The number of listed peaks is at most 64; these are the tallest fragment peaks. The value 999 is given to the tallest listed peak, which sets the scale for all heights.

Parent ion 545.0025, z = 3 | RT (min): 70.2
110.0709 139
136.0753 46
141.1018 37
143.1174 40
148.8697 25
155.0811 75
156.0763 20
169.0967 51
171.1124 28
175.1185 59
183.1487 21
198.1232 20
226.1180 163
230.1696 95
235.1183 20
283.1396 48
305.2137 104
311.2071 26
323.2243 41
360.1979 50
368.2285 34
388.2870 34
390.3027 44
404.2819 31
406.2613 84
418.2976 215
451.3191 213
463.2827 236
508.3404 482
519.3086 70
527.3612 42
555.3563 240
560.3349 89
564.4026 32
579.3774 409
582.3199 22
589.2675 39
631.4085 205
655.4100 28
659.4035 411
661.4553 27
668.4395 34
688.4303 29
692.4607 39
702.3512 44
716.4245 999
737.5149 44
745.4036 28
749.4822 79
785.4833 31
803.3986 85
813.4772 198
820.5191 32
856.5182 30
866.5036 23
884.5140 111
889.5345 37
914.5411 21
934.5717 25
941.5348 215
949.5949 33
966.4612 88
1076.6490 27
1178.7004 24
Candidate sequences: {"[+304.2071]-TGPVGPAGLAGK[+304.2071]": 0.99}
Elemental formula: C61[13C]14H127N15[15N]4O20 | Monoisotopic mass: 1631.9856 Da | Share of listed intensity explained: 70% | Bond coverage: 11 of 11 | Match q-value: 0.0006 | Protein: Collagen alpha-2(XI) chain (Col11a2, Q64739) | Protein positions: 1350-1361 | Taxon: Mus musculus | Residues whose order the peaks leave open: none
Annotated peaks: y1 (451.32); y2 (508.34); y3 (579.38); y4 (692.46); y5 (749.48); y6 (820.52); b1 (406.26); b2 (463.28); b3 (560.33); b4 (659.40); b5 (716.42); b6 (813.48); b7 (884.51); b8 (941.53); b7-H2O (866.50); a4 (631.41); a5 (688.43); a6 (785.48); a7 (856.52); int(PA-CO) (141.10); int(GL-CO) (143.12); int(GP) (155.08); int(PA) (169.10); int(GL) (171.11); int(GPA) (226.12); int(GPAG) (283.14); intact tag (305.21)

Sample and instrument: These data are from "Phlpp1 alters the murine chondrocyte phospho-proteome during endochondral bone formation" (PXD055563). The sample derives from Mus musculus. Sample details: material: chondrocytes; extract: total protein (unenriched); fraction: 12. Protein cleavage by trypsin. Run on Orbitrap Fusion Lumos.